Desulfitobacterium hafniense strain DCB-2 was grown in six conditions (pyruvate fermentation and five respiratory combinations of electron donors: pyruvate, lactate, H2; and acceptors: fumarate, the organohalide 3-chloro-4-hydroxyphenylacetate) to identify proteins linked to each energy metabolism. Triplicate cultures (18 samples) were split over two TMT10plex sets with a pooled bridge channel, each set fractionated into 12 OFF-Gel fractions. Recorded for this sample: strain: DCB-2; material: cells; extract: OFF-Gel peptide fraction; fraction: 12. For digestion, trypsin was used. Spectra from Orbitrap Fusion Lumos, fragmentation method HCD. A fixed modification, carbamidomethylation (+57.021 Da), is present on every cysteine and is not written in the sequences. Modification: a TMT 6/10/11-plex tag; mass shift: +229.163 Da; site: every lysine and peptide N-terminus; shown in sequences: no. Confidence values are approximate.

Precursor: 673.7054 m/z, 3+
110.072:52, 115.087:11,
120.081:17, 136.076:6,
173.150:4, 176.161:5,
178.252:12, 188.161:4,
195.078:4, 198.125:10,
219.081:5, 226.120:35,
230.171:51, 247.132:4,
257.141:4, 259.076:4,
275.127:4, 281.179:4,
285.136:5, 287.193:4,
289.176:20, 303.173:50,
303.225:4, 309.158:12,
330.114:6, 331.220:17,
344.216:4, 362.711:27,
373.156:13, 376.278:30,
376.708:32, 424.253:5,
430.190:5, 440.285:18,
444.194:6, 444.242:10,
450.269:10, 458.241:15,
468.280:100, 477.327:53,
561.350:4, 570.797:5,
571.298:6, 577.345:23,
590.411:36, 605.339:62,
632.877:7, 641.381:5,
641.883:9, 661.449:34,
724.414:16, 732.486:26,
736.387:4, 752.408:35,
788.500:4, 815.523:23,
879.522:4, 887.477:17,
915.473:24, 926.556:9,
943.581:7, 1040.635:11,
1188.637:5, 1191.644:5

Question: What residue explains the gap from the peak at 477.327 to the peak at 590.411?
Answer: They sit 113.084 apart, and that matches leucine or isoleucine (L/I) (residue mass 113.084).

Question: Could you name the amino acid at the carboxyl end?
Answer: It is lysine (K).

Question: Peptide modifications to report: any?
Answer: Yes. On the peptide: oxidation on M8.

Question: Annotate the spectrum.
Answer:
376.278 → y1 +K
477.327 → y2 +T
590.411 → y3 +L
661.449 → y4 +A
732.486 → y5 +A
879.522 → y6 +M[+15.9949]
331.220 → b1 +T
468.280 → b2 +H
605.339 → b3 +H
303.173 → b3++
752.408 → b4 +F
376.708 → b4++
915.473 → b5 +Y
458.241 → b5++
570.797 → b7++ +PQ
287.193 → y3-NH3++
815.523 → y6-CH4SO
943.581 → y7-CH4SO
1040.635 → y8-CH4SO
450.269 → b2-H2O
303.225 → a1
440.285 → a2
577.345 → a3
724.414 → a4
887.477 → a5
198.125 → int PQ-CO
219.081 → int M[+15.9949]A
226.120 → int PQ
247.132 → int HH-CO
257.141 → int HF-CO
275.127 → int HH
285.136 → int HF
373.156 → int PQM[+15.9949]
444.194 → int PQM[+15.9949]A
110.072 → immonium H
120.081 → immonium F
136.076 → immonium Y
230.171 → whole tag
571.298 → b7++ iso1

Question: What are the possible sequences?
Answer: THHFYPQM[+15.9949]AALTK
Conf.: very strong

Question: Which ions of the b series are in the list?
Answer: b1, b2, b3, b4, b5 and b7.

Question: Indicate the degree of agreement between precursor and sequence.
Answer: A theoretical m/z of 673.7011 puts the error at +6.4 ppm.